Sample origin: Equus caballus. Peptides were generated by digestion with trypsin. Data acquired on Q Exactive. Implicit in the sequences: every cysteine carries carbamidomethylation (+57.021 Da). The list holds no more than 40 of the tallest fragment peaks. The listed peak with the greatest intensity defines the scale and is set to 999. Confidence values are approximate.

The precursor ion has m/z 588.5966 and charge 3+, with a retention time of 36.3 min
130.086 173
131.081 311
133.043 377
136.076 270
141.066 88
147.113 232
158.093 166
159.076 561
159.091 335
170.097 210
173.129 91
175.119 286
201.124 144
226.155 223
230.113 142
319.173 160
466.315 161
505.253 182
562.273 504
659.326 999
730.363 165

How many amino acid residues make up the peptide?
16 amino acid residues.

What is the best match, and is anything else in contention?
TGASFHCLCAPGWSGR
Estimated probability: 0.99

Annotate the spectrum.
659.326 y6, 159.076 b2, 562.273 y5, 133.043 C(cam) immonium, 159.091 W immonium, 131.081 a2, 175.119 y1, 505.253 y4, 158.093 y1-NH3, 730.363 y7, 319.173 y3, 230.113 b3, 141.066 b2-H2O

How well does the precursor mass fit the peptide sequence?
theoretical_mz=588.5962; error=+0.7 ppm.